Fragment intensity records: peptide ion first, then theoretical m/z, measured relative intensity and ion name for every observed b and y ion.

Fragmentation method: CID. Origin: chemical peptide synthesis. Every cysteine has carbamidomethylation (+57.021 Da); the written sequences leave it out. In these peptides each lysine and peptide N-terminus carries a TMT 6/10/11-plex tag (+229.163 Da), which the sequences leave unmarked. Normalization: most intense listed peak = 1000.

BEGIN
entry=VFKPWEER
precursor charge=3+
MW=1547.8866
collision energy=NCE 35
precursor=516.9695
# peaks
(175.12,130) [y1]
(304.16,170) [y2]
(329.24,40) [b1]
(417.29,220) [b3^2]
(465.81,10) [b4^2]
(476.31,50) [b2]
(537.30,30) [y6^2]
(558.85,120) [b5^2]
(610.83,140) [y7^2]
(623.37,720) [b6^2]
(687.89,1000) [b7^2]
(716.34,80) [y5]
(833.56,10) [b3]
END

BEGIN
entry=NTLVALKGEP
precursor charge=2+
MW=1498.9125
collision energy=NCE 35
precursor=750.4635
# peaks
(344.21,30) [b1]
(445.26,40) [b2]
(558.34,80) [b3]
(578.86,10) [y9^2]
(599.90,200) [b7^2]
(628.41,100) [b8^2]
(657.41,100) [b4]
(659.39,60) [y4]
(692.93,1000) [b9^2]
(728.45,130) [b5]
(772.48,30) [y5]
(841.53,40) [b6]
(843.51,90) [y6]
(942.58,60) [y7]
(1055.67,30) [y8]
(1156.71,30) [y9]
END

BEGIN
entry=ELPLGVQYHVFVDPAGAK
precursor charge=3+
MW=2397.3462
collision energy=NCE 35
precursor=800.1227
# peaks
(336.72,10) [y5^2]
(359.21,30) [b1]
(376.28,70) [y1]
(447.31,20) [y2]
(472.30,50) [b2]
(504.33,60) [y3]
(575.37,30) [y4]
(633.86,730) [b9^2]
(635.36,100) [y10^2]
(672.42,960) [y5]
(682.43,70) [b4]
(683.39,670) [b10^2]
(716.89,20) [y11^2]
(739.46,70) [b5]
(756.92,410) [b11^2]
(780.92,30) [y12^2]
(787.45,200) [y6]
(806.46,50) [b12^2]
(838.52,60) [b6]
(863.97,1000) [b13^2]
(886.52,140) [y7]
(912.50,10) [b14^2]
(948.02,60) [b15^2]
(964.04,30) [y16^2]
(966.58,120) [b7]
(976.53,20) [b16^2]
(1012.05,50) [b17^2]
(1020.58,20) [y17^2]
(1033.59,320) [y8]
(1129.65,190) [b8]
(1132.66,90) [y9]
(1269.72,20) [y10]
END

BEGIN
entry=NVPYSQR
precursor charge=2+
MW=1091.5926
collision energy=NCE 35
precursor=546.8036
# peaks
(175.12,150) [y1]
(277.14,10) [y4^2]
(303.18,40) [y2]
(325.67,10) [y5^2]
(344.21,600) [b1]
(375.20,10) [y6^2]
(390.21,50) [y3]
(443.28,940) [b2]
(540.33,30) [b3]
(553.27,20) [y4]
(650.33,1000) [y5]
(703.40,450) [b4]
(749.39,300) [y6]
(790.43,240) [b5]
(918.49,240) [b6]
END

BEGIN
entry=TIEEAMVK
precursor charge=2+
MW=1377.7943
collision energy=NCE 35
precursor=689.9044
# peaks
(331.22,590) [b1]
(376.28,1000) [y1]
(444.30,400) [b2]
(475.34,790) [y2]
(573.34,940) [b3]
(606.38,570) [y3]
(677.42,720) [y4]
(702.39,700) [b4]
(773.42,680) [b5]
(806.46,760) [y5]
(904.46,910) [b6]
(935.51,730) [y6]
(1003.53,670) [b7]
(1048.59,510) [y7]
END

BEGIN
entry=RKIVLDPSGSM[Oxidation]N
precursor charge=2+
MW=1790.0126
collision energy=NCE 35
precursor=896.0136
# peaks
(592.40,700) [b6^2]
(608.23,360) [y6]
(684.44,20) [b8^2]
(712.95,10) [b9^2]
(723.26,10) [y7]
(756.47,20) [b10^2]
(829.99,40) [b11^2]
(955.68,20) [b4]
(1068.77,40) [b5]
(1183.79,1000) [b6]
END